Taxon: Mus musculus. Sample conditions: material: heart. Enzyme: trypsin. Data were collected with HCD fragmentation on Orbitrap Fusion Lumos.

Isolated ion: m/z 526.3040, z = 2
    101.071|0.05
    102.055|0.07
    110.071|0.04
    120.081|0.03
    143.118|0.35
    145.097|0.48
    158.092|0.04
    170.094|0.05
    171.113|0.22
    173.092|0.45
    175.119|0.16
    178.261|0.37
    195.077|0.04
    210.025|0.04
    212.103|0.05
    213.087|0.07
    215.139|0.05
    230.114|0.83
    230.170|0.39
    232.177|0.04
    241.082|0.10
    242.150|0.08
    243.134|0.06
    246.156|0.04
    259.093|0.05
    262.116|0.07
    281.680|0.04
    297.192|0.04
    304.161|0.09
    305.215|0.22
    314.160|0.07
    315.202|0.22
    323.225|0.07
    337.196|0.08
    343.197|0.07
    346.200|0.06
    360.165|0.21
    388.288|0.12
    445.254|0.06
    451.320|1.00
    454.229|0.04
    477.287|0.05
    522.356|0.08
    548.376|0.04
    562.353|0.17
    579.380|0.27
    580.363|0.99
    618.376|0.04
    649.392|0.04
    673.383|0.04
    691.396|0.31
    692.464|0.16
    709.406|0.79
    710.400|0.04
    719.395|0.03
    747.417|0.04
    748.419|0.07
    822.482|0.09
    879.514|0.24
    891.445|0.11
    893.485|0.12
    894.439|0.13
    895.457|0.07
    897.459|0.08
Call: TAGLEEK[+304.2071]
Estimated confidence: 98%
Modifications: a TMTpro tag on K7 | Precursor mass error: +5.0 ppm | Share of listed intensity explained: 65% | Observed mass: 1050.593 Da
Peak identities:
    101.071|0.05 (?)
    102.055|0.07 (imm. E)
    110.071|0.04 (?)
    120.081|0.03 (?)
    143.118|0.35 (internal-GL-CO)
    145.097|0.48 (a(2))
    158.092|0.04 (?)
    170.094|0.05 (?)
    171.113|0.22 (internal-GL)
    173.092|0.45 (b(2))
    175.119|0.16 (?)
    178.261|0.37 (?)
    195.077|0.04 (?)
    210.025|0.04 (?)
    212.103|0.05 (b(3)-H2O)
    213.087|0.07 (?)
    215.139|0.05 (internal-LE-CO)
    230.114|0.83 (b(3))
    230.170|0.39 (?)
    232.177|0.04 (?)
    241.082|0.10 (internal-EE-H2O)
    242.150|0.08 (internal-AGL)
    243.134|0.06 (internal-LE)
    246.156|0.04 (?)
    259.093|0.05 (internal-EE)
    262.116|0.07 (?)
    281.680|0.04 (?)
    297.192|0.04 (?)
    304.161|0.09 (?)
    305.215|0.22 (intact tag)
    314.160|0.07 (?)
    315.202|0.22 (a(4))
    323.225|0.07 (?)
    337.196|0.08 (?)
    343.197|0.07 (b(4))
    346.200|0.06 (?)
    360.165|0.21 (?)
    388.288|0.12 (?)
    445.254|0.06 (?)
    451.320|1.00 (y(1))
    454.229|0.04 (b(5)-H2O)
    477.287|0.05 (?)
    522.356|0.08 (?)
    548.376|0.04 (?)
    562.353|0.17 (y(2)-H2O)
    579.380|0.27 (?)
    580.363|0.99 (y(2))
    618.376|0.04 (?)
    649.392|0.04 (?)
    673.383|0.04 (?)
    691.396|0.31 (y(3)-H2O)
    692.464|0.16 (?)
    709.406|0.79 (y(3))
    710.400|0.04 (?)
    719.395|0.03 (?)
    747.417|0.04 (?)
    748.419|0.07 (?)
    822.482|0.09 (y(4))
    879.514|0.24 (y(5))
    891.445|0.11 (?)
    893.485|0.12 (?)
    894.439|0.13 (?)
    895.457|0.07 (?)
    897.459|0.08 (?)